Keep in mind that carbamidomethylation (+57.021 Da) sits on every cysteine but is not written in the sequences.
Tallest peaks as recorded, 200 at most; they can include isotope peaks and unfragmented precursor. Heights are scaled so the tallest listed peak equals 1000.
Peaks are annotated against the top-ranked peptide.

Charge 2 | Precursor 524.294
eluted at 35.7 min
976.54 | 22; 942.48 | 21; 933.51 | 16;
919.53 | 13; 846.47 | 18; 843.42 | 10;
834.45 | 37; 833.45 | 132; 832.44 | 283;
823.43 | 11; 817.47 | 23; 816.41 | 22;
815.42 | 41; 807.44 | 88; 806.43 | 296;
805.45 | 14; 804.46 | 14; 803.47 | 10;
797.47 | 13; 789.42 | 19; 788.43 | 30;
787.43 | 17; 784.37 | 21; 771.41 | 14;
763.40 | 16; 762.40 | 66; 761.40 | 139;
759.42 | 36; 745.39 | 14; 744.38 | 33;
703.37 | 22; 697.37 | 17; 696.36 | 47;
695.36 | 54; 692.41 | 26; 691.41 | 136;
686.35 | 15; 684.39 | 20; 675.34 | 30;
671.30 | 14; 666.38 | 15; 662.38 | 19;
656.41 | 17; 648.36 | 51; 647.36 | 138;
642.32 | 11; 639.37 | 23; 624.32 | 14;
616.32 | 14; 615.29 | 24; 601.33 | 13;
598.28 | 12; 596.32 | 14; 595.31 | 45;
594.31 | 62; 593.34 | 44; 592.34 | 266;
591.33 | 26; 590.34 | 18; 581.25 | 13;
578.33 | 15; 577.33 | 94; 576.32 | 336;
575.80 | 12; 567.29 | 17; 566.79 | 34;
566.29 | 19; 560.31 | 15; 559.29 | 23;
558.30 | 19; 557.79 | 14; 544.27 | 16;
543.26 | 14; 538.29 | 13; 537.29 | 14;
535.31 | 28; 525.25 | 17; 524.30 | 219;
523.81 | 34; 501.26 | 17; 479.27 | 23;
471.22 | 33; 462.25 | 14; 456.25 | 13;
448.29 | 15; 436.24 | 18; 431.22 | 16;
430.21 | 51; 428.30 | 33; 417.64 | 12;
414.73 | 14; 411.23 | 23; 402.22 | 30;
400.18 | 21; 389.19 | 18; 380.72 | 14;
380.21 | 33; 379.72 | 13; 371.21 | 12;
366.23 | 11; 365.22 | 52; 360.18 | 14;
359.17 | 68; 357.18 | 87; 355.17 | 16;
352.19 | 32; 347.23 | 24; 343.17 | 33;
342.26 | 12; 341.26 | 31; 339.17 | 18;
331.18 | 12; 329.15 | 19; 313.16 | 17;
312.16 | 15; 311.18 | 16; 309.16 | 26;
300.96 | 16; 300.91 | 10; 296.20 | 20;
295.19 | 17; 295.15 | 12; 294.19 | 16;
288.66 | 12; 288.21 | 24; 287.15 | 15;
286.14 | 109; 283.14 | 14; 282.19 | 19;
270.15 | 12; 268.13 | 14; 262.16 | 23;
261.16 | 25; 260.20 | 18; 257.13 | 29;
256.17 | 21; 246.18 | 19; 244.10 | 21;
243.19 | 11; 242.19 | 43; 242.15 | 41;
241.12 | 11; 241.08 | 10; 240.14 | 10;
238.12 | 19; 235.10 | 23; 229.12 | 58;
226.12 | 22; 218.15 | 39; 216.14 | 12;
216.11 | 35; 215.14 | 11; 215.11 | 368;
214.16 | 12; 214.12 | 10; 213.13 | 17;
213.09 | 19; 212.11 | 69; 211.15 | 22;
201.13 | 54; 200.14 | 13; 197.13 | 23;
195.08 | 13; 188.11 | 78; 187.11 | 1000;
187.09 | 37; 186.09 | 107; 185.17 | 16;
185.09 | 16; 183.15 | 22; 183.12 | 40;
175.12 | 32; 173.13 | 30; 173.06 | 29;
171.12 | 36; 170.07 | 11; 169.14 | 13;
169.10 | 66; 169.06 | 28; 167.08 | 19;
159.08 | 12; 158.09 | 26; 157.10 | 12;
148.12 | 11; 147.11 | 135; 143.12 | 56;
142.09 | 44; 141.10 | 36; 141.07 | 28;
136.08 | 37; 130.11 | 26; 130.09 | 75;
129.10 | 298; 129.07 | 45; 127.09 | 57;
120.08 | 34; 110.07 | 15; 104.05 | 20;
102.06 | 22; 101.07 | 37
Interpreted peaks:
101.07 → a2
129.07 → b2
129.10 → y1-H2O
130.09 → y1-NH3
130.11 → y1-H2O isotope
147.11 → y1
148.12 → y1 isotope
214.16 → a3
242.15 → b3
246.18 → y2
339.17 → b4-H2O
347.23 → y3
357.18 → b4
448.29 → y4
456.25 → b5
535.31 → y5
592.34 → y6
593.34 → y6 isotope
691.41 → y7
692.41 → y7 isotope
788.43 → y8-H2O
806.43 → y8
807.44 → y8 isotope
976.54 → y10
Best match: AGIDVGSTTVK (99%)
Mods: none
Chemical formula: C44H78N12O17
Theoretical neutral mass: 1046.5608 Da
Intensity explained: 21%
Cleavages seen: 10 of 10
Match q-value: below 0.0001
Neutral mass: 1046.573 Da
Another precursor seems to contribute: DVANAPNFAK/2 at m/z 523.77, with b2 215.11, y2 218.15, b3 286.14, y3 365.22, b5 471.22, y4 479.27, y5 576.32, y6 647.36, y7 761.40, y8 832.44

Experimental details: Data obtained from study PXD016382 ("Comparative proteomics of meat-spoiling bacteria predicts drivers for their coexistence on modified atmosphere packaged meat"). Conditions of this sample: material: bacterial cells; medium: meat simulation medium; time: exponential growth phase. Digestion was done with trypsin. Measured on Q Exactive HF-X (HCD).